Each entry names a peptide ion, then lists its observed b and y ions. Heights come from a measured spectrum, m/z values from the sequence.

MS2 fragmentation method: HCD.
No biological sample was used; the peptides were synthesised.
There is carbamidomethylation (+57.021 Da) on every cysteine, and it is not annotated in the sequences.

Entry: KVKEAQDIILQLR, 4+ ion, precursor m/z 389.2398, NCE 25
144.605 (1) y2(2+) | 175.119 (10) y1 | 208.634 (3) y3(2+) | 228.171 (4) b2 | 265.176 (10) y4(2+) | 288.203 (42) y2 | 321.719 (1) y5(2+) | 342.706 (2) b6(2+) | 356.266 (2) b3 | 380.233 (1) b10(3+) |
400.219 (42) b7(2+) | 416.262 (100) y3 | 456.761 (96) b8(2+) | 485.308 (1) b4 | 499.803 (13) y8(2+) | 513.303 (48) b9(2+) | 529.346 (68) y4 | 556.345 (4) b5 | 569.845 (5) b10(2+) | 633.874 (1) b11(2+) |
642.430 (4) y5 | 684.404 (5) b6 | 713.425 (1) y12(2+) | 799.431 (10) b7 | 912.515 (16) b8 | 1025.599 (2) b9

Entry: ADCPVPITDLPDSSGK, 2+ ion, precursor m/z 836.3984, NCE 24
147.113 (1) y1 | 187.071 (1) b2 | 204.134 (1) y2 | 291.166 (1) y3 | 347.102 (32) b3 | 378.198 (1) y4 | 444.155 (8) b4 | 543.223 (37) b5 | 565.290 (11) y11(2+) | 590.278 (11) y6 |
614.825 (1) y12(2+) | 640.276 (1) b6 | 663.351 (10) y13(2+) | 703.362 (5) y7 | 743.366 (21) y14(2+) | 753.360 (5) b7 | 818.389 (5) y8 | 854.408 (1) b8 | 919.437 (11) y9 | 969.435 (1) b9 |
1032.521 (2) y10 | 1082.519 (3) b10 | 1129.573 (100) y11 | 1228.642 (3) y12 | 1325.695 (18) y13

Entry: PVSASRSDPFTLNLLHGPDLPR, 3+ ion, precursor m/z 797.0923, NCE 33
175.119 (16) y1 | 197.128 (17) b2 | 272.172 (9) y2 | 385.256 (42) y3 | 396.212 (33) y7(2+) | 452.754 (7) y8(2+) | 522.759 (6) b10(2+) | 573.283 (21) b11(2+) | 597.336 (20) y5 | 598.331 (7) b6 |
629.825 (13) b12(2+) | 654.357 (78) y6 | 686.846 (36) b13(2+) | 743.388 (25) b14(2+) | 791.416 (100) y7 | 795.444 (13) y14(2+) | 800.390 (44) b8 | 868.460 (11) b16(2+) | 896.971 (10) b17(2+) | 904.500 (24) y8 |
1044.511 (12) b10 | 1097.074 (13) y20(2+) | 1131.627 (17) y10 | 1145.559 (10) b11 | 1372.686 (12) b13 | 1598.854 (18) b15

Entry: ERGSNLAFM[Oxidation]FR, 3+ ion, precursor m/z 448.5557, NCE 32
175.119 (21) y1 | 272.627 (2) b5(2+) | 286.151 (2) b2 | 308.649 (8) y4(2+) | 322.187 (13) y2 | 329.169 (2) b6(2+) | 430.204 (5) b4 | 469.223 (18) y3 | 501.247 (1) y8(2+) | 544.247 (100) b5 |
616.291 (56) y4 | 657.331 (42) b6 | 687.328 (22) y5 | 728.369 (10) b7

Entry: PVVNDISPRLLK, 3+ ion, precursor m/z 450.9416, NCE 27
147.113 (25) y1 | 187.144 (13) y3(2+) | 197.128 (46) b2 | 260.197 (6) y2 | 296.197 (8) b3 | 410.240 (10) b4 | 413.779 (35) y7(2+) | 525.267 (37) b5 | 528.314 (26) y9(2+) | 546.314 (23) b10(2+) |
577.848 (100) y10(2+) | 602.856 (17) b11(2+) | 626.435 (27) y5 | 627.382 (33) y11(2+) | 713.467 (38) y6 | 941.578 (11) y8 | 1055.621 (12) y9

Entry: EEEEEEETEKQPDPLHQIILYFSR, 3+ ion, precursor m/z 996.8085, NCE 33
175.119 (23) y1 | 259.092 (87) b2 | 388.135 (44) b3 | 409.219 (20) y3 | 517.178 (24) b4 | 572.283 (35) y4 | 588.830 (59) y9(2+) | 685.367 (54) y5 | 693.898 (90) y11(2+) | 798.451 (62) y6 |
799.938 (45) y13(2+) | 911.535 (82) y7 | 992.536 (27) y16(2+) | 1039.594 (100) y8 | 1176.652 (29) y9 | 1386.789 (55) y11 | 1598.869 (28) y13

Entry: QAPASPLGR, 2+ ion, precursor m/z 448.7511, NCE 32
175.119 (15) y1 | 200.103 (14) b2 | 221.642 (2) y4(2+) | 232.140 (3) y2 | 297.156 (2) b3 | 345.224 (2) y3 | 349.203 (52) y7(2+) | 384.722 (2) y8(2+) | 442.277 (28) y4 | 529.309 (27) y5 |
600.346 (20) y6 | 697.399 (100) y7 | 768.436 (2) y8